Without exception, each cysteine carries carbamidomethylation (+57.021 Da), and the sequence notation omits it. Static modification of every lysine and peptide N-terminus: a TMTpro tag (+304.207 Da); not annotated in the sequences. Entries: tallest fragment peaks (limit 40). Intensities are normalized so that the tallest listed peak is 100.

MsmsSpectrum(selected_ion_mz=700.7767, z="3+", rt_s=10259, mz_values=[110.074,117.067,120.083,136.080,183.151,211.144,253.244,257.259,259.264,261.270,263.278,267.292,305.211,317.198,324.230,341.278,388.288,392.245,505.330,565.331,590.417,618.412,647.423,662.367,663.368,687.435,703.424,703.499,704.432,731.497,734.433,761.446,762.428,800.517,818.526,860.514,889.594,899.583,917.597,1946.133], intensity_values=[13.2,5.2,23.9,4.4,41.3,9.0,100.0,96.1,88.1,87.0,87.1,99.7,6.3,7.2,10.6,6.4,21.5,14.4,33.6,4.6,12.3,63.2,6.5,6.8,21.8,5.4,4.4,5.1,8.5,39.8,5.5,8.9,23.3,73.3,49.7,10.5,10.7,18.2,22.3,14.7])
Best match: SILLSVPLLVVD(-h2o)NK
Conf.: 85%
PTMs: dehydration on D12 | Chemical formula: C86[13C]14H172N18[15N]4O25 | Mass error: -6.3 ppm | Bond coverage: 8 of 13 | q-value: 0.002 | Neutral mass: 2099.308 Da | Stretches of unproven order: P7-L9, V11-K14
Marked peaks: 761.45 is y(4), 860.51 is y(5), 392.25 is b(1), 505.33 is b(2), 618.41 is b(3), 731.50 is b(4), 818.53 is b(5), 917.60 is b(6), 800.52 is b(5)-H2O, 899.58 is b(6)-H2O, 590.42 is a(3), 703.50 is a(4), 324.23 is PLL internal, 305.21 is cleaved tag

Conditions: The sample material stems from Cricetulus griseus. Sample details: run type: fraction series; strain: CHO-K1 GS; material: cells; extract: tryptic peptides, high pH reversed-phase fraction; fraction: fraction 4. The digestion used trypsin. Spectrometer: timsTOF Pro.